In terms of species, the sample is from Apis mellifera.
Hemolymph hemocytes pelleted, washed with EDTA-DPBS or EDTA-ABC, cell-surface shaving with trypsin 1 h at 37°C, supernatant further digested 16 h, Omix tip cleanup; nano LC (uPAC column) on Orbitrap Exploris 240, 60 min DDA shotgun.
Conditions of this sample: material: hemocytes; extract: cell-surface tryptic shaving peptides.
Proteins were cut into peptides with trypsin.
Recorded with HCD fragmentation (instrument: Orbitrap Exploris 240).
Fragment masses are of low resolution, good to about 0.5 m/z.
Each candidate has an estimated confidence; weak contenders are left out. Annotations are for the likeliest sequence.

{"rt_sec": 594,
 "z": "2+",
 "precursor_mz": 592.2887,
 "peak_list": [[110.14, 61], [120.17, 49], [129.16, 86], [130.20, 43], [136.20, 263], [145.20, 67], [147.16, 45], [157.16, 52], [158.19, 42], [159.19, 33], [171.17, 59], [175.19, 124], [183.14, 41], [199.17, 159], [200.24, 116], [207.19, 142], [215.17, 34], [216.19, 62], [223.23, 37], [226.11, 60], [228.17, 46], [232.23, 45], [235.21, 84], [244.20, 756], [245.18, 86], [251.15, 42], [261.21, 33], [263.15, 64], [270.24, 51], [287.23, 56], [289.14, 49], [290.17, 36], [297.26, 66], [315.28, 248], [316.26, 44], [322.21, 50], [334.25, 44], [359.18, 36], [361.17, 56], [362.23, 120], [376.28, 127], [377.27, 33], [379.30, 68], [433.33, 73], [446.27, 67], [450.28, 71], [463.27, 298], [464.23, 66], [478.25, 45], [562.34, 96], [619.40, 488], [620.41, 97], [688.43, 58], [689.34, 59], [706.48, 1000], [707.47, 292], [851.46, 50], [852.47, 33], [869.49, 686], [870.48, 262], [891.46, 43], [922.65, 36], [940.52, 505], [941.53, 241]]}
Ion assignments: 175.19 = y1+ +R; 232.23 = y2+ +G; 376.28 = y4+ +GS; 463.27 = y5+ +S; 562.34 = y6+ +V; 619.40 = y7+ +G; 706.48 = y8+ +S; 869.49 = y9+ +Y; 940.52 = y10+ +A; 145.20 = b2+ +SG; 244.20 = b3+ +V; 315.28 = b4+ +A; 478.25 = b5+ +Y; 157.16 = y1-H2O+; 215.17 = y2-NH3+; 359.18 = y4-NH3+; 446.27 = y5-NH3+; 688.43 = y8-H2O+; 689.34 = y8-NH3+; 851.46 = y9-H2O+; 226.11 = b3-H2O+; 297.26 = b4-H2O+; 216.19 = a3+; 287.23 = a4+; 450.28 = a5+; 136.20 = imm(Y); 377.27 = y4+ 13C; 464.23 = y5+ 13C; 620.41 = y7+ 13C; 707.47 = y8+ 13C; 870.48 = y9+ 13C; 941.53 = y10+ 13C
Top hit: SGVAYSGVSGSGR
Chance of being right: 99%
Could also be: none in contention
Chemical formula: C48H78N16O19
Precursor mass error: -0.1 ppm
Backbone bonds with an ion: 10 of 12
Protein match: Insulin-like growth factor 2 mRNA-binding protein 1 isoform X1 (LOC410398, A0A7M7SRB1)
Position in protein: 171-183
Species: Apis mellifera
Observed mass: 1182.563 Da